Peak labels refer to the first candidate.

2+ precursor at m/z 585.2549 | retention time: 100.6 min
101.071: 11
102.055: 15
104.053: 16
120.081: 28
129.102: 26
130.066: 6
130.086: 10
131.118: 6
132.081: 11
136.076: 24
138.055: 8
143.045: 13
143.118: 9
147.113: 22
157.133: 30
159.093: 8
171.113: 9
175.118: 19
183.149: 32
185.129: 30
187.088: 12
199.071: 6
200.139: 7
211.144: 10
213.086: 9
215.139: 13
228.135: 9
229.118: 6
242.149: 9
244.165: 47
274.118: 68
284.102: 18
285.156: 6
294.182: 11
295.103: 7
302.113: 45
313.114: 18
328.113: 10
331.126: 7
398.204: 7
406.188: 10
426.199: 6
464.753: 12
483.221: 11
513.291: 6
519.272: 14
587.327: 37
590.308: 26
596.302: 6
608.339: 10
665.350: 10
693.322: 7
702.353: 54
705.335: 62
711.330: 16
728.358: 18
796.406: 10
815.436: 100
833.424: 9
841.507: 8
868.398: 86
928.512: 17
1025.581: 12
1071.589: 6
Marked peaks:
y1 +R: 175.118
y3 +C(+57.02)A: 406.188
y4 +L: 519.272
y5 +A: 590.308
y6 +D: 705.335
y7 +Y: 868.398
b2 +DW: 302.113
b2-H2O: 284.102
a2: 274.118
immonium Y: 136.076
immonium W: 159.093
Hits:
* DWYDALC(+57.02)AR: secure, 99%
Molecular formula: C51H72N14O16S
Monoisotopic mass: 1168.4971 Da
Intensity explained: 31%
Backbone bonds with an ion: 6 of 8
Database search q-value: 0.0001
Likely co-fragmented peptide: ESNLGLNPIIDGQNLR, 3+, precursor 584.98. Ions: b3 331.126, y5 587.327, y6 702.353, b7 728.358, y7 815.436

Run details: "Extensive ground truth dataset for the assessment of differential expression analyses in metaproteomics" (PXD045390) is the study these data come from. Proteolysis: trypsin. The mass spectrometer used was Orbitrap Exploris 480, with HCD as the fragmentation method.